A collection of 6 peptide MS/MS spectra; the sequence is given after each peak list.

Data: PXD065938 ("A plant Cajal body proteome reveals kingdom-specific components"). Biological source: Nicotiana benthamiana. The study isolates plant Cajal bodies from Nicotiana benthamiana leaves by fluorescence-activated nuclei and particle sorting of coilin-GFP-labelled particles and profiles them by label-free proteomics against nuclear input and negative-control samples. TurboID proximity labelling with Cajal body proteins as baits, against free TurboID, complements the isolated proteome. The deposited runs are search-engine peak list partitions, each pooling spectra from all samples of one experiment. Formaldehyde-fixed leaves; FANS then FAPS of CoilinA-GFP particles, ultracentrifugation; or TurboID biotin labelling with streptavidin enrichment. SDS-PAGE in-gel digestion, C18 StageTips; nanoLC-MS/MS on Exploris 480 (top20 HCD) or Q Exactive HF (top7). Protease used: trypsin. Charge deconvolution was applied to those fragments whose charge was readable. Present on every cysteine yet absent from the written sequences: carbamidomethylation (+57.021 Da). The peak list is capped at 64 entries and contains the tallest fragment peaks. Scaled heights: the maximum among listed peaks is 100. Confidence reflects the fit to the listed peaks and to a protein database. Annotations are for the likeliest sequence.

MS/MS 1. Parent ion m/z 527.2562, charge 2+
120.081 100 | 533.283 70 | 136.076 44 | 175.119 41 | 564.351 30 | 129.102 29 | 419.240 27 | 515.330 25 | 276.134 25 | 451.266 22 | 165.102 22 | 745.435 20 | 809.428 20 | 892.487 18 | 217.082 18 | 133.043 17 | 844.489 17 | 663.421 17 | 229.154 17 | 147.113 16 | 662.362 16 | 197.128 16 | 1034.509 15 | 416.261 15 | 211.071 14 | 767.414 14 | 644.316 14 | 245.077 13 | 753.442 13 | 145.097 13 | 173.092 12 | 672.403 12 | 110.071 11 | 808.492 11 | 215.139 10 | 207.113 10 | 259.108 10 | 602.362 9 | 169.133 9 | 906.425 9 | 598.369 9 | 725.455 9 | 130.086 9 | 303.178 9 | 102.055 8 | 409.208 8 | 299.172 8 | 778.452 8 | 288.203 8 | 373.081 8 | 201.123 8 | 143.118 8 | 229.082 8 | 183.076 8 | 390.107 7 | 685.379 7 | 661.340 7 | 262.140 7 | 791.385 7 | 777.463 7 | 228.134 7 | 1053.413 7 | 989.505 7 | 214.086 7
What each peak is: 175.12 y1, 303.18 y2, 416.26 y3, 515.33 y4, 662.36 y5, 809.43 y6, 245.08 b2, 598.37 y5-CH4SO, 745.44 y6-CH4SO, 217.08 a2, 102.06 imm(E), 120.08 imm(F)
First choice: DEFM[+15.9949]VLQR
How sure: 0.99
Explained intensity: 29%
Cleavages seen: 6 of 7
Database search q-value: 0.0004

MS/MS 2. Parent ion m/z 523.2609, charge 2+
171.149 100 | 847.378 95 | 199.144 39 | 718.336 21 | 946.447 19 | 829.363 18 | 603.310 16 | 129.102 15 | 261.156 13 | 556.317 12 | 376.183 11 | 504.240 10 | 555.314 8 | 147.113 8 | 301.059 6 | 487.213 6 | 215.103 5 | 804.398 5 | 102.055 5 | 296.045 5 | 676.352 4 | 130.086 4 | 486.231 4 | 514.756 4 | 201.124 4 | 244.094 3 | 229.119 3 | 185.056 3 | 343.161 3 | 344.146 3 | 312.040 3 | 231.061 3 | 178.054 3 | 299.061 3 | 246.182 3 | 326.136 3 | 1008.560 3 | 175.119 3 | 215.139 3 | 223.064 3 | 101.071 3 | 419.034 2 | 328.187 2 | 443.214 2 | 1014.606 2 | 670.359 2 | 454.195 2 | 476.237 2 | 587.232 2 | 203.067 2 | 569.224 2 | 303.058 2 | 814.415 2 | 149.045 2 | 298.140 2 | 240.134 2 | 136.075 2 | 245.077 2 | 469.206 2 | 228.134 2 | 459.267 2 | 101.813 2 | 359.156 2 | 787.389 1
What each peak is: 147.11 y1, 261.16 y2, 376.18 y3, 504.24 y4, 603.31 y5, 718.34 y6, 847.38 y7, 946.45 y8, 199.14 b2, 328.19 b3, 443.21 b4, 129.10 y1-H2O, 130.09 y1-NH3, 359.16 y3-NH3, 486.23 y4-H2O, 487.21 y4-NH3, 829.36 y7-H2O, 171.15 a2, 201.12 internal VE-CO, 215.10 internal DV, 228.13 internal VQ, 229.12 internal VE, 244.09 internal QD, 245.08 internal ED, 326.14 internal VED-H2O, 343.16 internal DVQ, 344.15 internal VED, 101.07 imm(Q), 102.06 imm(E)
First choice: VVEDVQDNK
How sure: 0.99
Explained intensity: 80%
Cleavages seen: 8 of 8
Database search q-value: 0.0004

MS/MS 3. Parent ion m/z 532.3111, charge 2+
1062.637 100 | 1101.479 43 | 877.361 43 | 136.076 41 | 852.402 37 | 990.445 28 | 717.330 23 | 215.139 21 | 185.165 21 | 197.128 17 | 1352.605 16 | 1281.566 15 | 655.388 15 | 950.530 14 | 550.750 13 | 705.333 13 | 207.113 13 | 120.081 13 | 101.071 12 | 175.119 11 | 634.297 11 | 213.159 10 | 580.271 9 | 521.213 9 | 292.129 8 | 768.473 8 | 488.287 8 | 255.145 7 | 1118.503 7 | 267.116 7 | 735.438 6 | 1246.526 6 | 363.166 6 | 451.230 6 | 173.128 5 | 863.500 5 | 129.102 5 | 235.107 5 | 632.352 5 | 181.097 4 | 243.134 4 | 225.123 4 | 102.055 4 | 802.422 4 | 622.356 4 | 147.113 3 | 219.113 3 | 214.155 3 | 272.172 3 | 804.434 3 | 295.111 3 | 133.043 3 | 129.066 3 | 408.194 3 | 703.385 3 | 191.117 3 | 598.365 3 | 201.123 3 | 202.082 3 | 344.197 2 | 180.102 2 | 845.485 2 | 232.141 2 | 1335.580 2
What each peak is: 147.11 y1, 622.36 y5, 735.44 y6, 863.50 y7, 950.53 y8, 201.12 b2, 129.10 y1-H2O, 845.49 y7-H2O, 173.13 a2, 101.07 imm(Q), 120.08 imm(F)
First choice: ISQLNLTFK
How sure: 0.90
Explained intensity: 10%
Cleavages seen: 5 of 8
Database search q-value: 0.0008

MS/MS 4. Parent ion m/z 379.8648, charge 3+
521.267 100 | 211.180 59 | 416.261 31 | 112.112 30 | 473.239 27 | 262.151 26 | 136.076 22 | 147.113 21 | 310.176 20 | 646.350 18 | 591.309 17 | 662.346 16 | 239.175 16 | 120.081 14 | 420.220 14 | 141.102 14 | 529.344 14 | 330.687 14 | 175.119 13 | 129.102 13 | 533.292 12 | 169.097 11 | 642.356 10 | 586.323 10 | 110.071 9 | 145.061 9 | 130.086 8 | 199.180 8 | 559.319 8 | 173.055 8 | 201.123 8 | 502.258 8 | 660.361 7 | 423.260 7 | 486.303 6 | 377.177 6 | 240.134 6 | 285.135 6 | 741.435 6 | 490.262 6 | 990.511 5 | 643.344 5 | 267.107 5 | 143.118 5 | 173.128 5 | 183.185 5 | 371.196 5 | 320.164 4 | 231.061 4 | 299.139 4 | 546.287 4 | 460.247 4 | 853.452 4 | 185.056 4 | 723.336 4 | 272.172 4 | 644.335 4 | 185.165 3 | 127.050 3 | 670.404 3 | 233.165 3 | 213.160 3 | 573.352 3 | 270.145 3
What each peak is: 175.12 y1, 272.17 y2, 502.26 y4, 320.16 y5++, 853.45 y7, 990.51 y8, 285.14 b2, 723.34 y6-NH3, 110.07 imm(H), 120.08 imm(F)
First choice: FHLTHETPR
How sure: 0.90
Explained intensity: 9%
Cleavages seen: 6 of 8
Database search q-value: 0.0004

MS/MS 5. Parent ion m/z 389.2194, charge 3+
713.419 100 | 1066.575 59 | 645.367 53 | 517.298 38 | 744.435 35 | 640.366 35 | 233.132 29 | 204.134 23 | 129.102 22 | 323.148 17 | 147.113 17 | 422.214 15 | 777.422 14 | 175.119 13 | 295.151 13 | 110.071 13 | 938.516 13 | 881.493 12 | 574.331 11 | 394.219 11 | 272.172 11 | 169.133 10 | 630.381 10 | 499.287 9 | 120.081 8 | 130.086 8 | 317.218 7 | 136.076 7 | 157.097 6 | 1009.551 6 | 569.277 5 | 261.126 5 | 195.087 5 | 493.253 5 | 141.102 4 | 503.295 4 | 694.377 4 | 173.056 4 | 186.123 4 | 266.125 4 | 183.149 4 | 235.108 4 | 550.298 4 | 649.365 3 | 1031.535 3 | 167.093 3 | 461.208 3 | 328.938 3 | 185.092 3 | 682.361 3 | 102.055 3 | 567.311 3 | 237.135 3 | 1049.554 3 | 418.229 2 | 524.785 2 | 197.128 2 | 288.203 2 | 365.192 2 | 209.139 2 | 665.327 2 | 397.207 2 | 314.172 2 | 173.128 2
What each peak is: 175.12 y1, 288.20 y2, 503.30 y4, 574.33 y5, 645.37 y6, 744.44 y7, 881.49 y8, 938.52 y9, 1009.55 y10, 1066.58 y11, 157.10 b2, 422.21 b5, 186.12 y3-H2O++, 1049.55 y11-NH3, 524.79 y11-H2O++, 129.10 a2, 394.22 a5, 266.13 internal AGH, 323.15 internal GAGH, 365.19 internal AGHV, 110.07 imm(H)
First choice: VGAGHVAANTIR
How sure: 0.99
Explained intensity: 42%
Cleavages seen: 10 of 11
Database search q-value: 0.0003

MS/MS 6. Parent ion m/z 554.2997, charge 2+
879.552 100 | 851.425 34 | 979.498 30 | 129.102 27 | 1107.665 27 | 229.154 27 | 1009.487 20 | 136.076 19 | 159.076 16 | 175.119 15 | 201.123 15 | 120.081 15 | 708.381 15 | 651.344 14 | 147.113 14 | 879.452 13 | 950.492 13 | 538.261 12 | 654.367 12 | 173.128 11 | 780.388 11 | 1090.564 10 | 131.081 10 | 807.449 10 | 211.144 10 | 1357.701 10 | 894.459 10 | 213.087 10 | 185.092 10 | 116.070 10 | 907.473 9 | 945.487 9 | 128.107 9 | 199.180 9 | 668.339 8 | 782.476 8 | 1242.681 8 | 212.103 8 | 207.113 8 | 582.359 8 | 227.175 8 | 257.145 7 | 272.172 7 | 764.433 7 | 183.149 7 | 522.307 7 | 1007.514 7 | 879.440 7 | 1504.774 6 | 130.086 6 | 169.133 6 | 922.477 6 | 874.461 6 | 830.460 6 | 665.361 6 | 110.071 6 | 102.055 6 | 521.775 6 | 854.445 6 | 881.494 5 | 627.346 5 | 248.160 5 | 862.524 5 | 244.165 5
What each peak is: 175.12 y1, 522.31 y4, 708.38 y5, 807.45 y6, 922.48 y7, 979.50 y8, 136.08 imm(Y)
First choice: KGDVWALYR
How sure: 0.90
Explained intensity: 13%
Cleavages seen: 6 of 8
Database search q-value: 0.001